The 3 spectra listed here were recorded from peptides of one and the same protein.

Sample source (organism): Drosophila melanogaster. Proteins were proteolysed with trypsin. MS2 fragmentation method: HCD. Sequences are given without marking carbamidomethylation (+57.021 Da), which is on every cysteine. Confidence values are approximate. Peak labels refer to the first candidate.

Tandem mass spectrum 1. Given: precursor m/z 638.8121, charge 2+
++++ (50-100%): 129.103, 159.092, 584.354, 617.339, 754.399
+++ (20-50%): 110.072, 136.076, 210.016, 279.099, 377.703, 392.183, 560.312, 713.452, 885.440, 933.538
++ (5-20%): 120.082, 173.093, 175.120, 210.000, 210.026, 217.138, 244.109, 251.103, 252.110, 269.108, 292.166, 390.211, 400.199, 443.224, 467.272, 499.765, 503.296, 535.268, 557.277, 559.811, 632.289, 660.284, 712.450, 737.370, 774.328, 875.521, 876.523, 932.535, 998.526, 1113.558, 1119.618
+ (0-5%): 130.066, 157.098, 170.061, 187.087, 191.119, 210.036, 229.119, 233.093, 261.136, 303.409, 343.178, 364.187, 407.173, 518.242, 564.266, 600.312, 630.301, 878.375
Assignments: y(1) 175.120 | y(3) 390.211 | y(4) 503.296 | y(5) 617.339 | y(6) 754.399 | y(6) 2+ 377.703 | y(7) 885.440 | y(7) 2+ 443.224 | y(8) 998.526 | y(8) 2+ 499.765 | y(9) 1113.558 | y(9) 2+ 557.277 | b(2) 279.099 | b(3) 392.183 | b(5) 660.284 | b(6) 774.328 | y(5)-NH3 600.312 | y(6)-NH3 737.370 | a(2) 251.103 | a(3) 364.187 | a(5) 632.289 | prec-NH3 2+ 630.301 | int. DL 229.119 | int. HN 252.110 | int. MH 269.108 | imm H 110.072 | imm Y 136.076
Candidates:
1. YDLMHNINTR, 99%

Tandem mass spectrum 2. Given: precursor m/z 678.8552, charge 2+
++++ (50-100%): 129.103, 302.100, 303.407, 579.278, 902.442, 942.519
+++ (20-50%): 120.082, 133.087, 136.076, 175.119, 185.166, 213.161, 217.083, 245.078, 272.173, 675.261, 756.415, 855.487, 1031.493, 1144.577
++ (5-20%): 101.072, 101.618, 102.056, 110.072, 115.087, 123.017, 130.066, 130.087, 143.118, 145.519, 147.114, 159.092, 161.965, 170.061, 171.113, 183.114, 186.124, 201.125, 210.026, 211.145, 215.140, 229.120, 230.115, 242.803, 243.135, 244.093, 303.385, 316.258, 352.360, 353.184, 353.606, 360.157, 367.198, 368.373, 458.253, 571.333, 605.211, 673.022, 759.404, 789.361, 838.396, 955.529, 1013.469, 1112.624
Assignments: y(1) 175.119 | y(2) 272.173 | y(3) 458.253 | y(4) 571.333 | y(6) 756.415 | y(7) 855.487 | y(8) 942.519 | y(10) 1112.624 | b(2) 245.078 | b(3) 302.100 | a(2) 217.083 | imm E 102.056 | imm W 159.092
Candidates:
1. DEGISVNALWPR, 99%

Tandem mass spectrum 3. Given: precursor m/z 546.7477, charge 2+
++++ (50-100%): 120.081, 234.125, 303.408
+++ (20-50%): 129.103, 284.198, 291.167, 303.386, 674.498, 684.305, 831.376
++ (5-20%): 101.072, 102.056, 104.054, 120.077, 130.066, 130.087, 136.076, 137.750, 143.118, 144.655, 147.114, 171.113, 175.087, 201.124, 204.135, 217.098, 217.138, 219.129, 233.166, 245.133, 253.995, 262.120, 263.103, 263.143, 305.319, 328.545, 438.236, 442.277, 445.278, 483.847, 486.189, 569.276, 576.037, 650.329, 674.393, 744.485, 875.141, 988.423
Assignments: y(1) 147.114 | y(2) 204.135 | y(3) 291.167 | y(4) 438.236 | y(5) 569.276 | y(6) 684.305 | y(7) 831.376 | b(2) 262.120 | y(1)-H2O 129.103 | y(1)-NH3 130.087 | a(2) 234.125 | int. FD 263.103 | imm M 104.054 | imm F 120.081
Candidates:
1. NFFDMFSGK, 99%

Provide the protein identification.
Hydroxysteroid dehydrogenase-like protein 2 (Hsdl2, Q9VB10).

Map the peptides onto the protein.
YDLMHNINTR (117-126), DEGISVNALWPR (187-198), NFFDMFSGK (369-377).

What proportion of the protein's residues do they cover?
31 of its 412 residues (8%).